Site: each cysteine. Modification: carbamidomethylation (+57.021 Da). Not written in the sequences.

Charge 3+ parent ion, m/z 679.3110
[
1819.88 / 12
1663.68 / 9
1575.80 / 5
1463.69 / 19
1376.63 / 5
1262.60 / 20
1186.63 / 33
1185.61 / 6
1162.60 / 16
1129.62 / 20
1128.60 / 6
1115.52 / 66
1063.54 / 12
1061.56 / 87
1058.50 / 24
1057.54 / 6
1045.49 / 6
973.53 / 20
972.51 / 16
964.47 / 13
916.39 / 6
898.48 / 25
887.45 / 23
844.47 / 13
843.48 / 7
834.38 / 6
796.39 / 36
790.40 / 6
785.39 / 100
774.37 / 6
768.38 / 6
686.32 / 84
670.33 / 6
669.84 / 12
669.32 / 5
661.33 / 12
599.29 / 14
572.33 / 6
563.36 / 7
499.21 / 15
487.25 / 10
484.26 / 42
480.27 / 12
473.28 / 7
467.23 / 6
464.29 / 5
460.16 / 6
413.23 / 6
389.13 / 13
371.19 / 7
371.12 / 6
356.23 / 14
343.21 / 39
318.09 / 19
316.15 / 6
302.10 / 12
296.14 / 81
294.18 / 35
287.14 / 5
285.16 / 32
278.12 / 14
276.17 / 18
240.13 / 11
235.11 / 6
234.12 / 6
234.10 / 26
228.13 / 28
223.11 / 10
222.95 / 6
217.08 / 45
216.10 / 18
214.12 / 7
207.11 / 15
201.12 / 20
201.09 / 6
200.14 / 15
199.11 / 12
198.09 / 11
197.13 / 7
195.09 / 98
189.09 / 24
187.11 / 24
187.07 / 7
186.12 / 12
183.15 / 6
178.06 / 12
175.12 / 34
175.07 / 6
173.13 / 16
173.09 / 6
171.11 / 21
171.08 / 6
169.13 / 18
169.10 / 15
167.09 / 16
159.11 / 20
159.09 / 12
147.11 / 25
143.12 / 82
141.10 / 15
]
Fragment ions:
175.12  y1+ +R
276.17  y2+ +T
413.23  y3+ +H
207.11  y3++
484.26  y4+ +A
599.29  y5+ +D
686.32  y6+ +S
785.39  y7+ +V
898.48  y8+ +I
1058.50  y9+ +C
1115.52  y10+ +G
1262.60  y11+ +F
1376.63  y12+ +N
187.11  b2+ +VS
234.12  y4-NH3++
916.39  y17-H2O++
169.10  b2-H2O+
159.11  a2+
287.14  ATN internal
302.10  DDA internal
318.09  SDD internal
389.13  SDDA internal
Match: VSDDAATNFGCIVSDAHTR 99%
Modifications: only the fixed ones; Chemical formula: C83H130N26O32S; Precursor error: +2.3 ppm; Cleavages seen: 13 of 18; From protein: Mannose-1-phosphate guanyltransferase (BJF96_g8063, A0A2J8DF84)

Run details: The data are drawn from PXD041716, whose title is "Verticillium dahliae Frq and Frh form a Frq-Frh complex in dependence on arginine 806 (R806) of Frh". The sample was taken from Verticillium dahliae JR2. The sample was digested using trypsin. MS/MS acquired on Q Exactive HF. Fragment m/z values are singly charged equivalents where a charge could be assigned, and as recorded otherwise.